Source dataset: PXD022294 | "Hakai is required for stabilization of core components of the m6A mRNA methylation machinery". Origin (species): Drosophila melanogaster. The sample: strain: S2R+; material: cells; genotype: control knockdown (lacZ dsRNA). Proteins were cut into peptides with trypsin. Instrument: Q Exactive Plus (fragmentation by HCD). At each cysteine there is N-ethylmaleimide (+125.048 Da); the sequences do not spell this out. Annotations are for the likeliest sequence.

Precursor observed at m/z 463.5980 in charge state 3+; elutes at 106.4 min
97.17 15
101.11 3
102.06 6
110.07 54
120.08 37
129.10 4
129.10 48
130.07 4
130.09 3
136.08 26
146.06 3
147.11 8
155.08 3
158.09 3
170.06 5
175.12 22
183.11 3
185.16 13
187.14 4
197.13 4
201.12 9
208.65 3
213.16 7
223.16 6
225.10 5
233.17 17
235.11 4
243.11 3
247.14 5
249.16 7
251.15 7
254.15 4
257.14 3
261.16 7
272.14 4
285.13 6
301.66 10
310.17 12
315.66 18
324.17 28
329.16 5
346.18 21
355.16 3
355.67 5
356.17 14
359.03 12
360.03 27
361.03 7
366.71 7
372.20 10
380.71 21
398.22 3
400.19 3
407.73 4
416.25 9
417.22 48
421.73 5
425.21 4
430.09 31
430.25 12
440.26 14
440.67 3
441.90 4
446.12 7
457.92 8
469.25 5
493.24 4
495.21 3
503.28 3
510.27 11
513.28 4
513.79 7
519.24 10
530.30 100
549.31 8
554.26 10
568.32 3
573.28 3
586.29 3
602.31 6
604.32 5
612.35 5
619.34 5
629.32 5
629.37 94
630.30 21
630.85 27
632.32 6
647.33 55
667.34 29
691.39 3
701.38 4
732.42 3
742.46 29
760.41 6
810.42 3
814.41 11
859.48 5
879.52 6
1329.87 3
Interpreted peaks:
| m/z | ion |
|---|---|
| 175.12 | y1 |
| 346.18 | y3 |
| 417.22 | y4 |
| 530.30 | y5 |
| 629.37 | y6 |
| 742.46 | y7 |
| 879.52 | y8 |
| 440.26 | y8++ |
| 513.79 | y9++ |
| 549.31 | y10++ |
| 630.85 | y11++ |
| 510.27 | b4 |
| 647.33 | b5 |
| 324.17 | b5++ |
| 760.41 | b6 |
| 380.71 | b6++ |
| 859.48 | b7 |
| 430.25 | b7++ |
| 158.09 | y1-NH3 |
| 272.14 | y2-NH3 |
| 329.16 | y3-NH3 |
| 400.19 | y4-NH3 |
| 513.28 | y5-NH3 |
| 257.14 | y5-NH3++ |
| 612.35 | y6-NH3 |
| 493.24 | b4-NH3 |
| 629.32 | b5-H2O |
| 630.30 | b5-NH3 |
| 315.66 | b5-NH3++ |
| 372.20 | b6-NH3++ |
| 421.73 | b7-NH3++ |
| 101.11 | a1 |
| 619.34 | a5 |
| 732.42 | a6 |
| 457.92 | parent-NH3+++ |
| 185.16 | int. IV-CO |
| 213.16 | int. IV |
| 223.16 | int. HI-CO |
| 235.11 | int. YA |
| 243.11 | int. AGN |
| 251.15 | int. HI |
| 285.13 | int. FH |
| 356.17 | int. AFH |
| 398.22 | int. FHI |
| 469.25 | int. AFHI |
| 519.24 | int. YAFH |
| 110.07 | Imm-H |
| 120.08 | Imm-F |
| 136.08 | Imm-Y |
Shortlist:
- KYAFHIVLAGNR [99%]
Molecular formula: C65H101N19O15
Monoisotopic mass: 1387.7725 Da
Precursor mass error: -0.2 ppm
Explained intensity: 66%
Bond coverage: 10 of 11
Residues the ladder does not order: G10-N11